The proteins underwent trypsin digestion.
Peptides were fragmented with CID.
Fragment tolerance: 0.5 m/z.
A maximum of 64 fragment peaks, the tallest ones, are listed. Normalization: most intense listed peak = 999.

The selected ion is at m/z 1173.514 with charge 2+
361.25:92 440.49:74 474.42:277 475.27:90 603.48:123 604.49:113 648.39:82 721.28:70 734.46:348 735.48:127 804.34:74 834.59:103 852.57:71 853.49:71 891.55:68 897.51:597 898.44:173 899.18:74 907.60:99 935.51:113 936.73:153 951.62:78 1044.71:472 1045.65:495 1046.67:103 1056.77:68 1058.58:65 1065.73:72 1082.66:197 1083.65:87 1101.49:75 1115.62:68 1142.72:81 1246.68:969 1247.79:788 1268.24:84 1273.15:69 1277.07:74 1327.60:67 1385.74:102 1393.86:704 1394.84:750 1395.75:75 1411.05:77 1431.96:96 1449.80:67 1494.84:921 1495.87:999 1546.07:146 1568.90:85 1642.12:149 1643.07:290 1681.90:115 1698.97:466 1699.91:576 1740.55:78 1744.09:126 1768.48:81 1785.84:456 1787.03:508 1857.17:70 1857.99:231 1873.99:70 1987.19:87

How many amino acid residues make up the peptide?
The peptide is 19 residues long.

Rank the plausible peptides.
LSC[+57.0215]EASGFTFSDFYMEWIR
Posterior probability: 0.99

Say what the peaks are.
y3 +WIR 474.42, y4 +E 603.48, y5 +M 734.46, y6 +Y 897.51, y7 +F 1044.71, y9 +SD 1246.68, y10 +F 1393.86, y11 +T 1494.84, y12 +F 1642.12, y13 +G 1698.97, y14 +S 1785.84, y15 +A 1857.17, b3 +LSC[+57.0215] 361.25, b6 +EAS 648.39, b8 +GF 852.57, b13 1449.80, b15 +YM 1744.09, y8-NH3 1142.72, y13-NH3 1681.90, b8-H2O 834.59, b9-H2O 935.51, b10-H2O 1082.66, y3+i 475.27, y5+i 735.48, y6+i 898.44, b10-H2O+i 1083.65, y9+i 1247.79, y10+i 1394.84, y11+i 1495.87, y13+i 1699.91, y14+i 1787.03

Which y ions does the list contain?
y3, y4, y5, y6, y7, y9, y10, y11, y12, y13, y14 and y15.

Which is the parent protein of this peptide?
Ig-like domain-containing protein (ENSRNOG00000065040, A0A8I6A7R6, Rattus norvegicus), residues 39 to 57 (other genes whose proteins hold it: 1).

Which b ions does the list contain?
b3, b6, b8, b13 and b15.

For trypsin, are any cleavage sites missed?
Zero missed sites.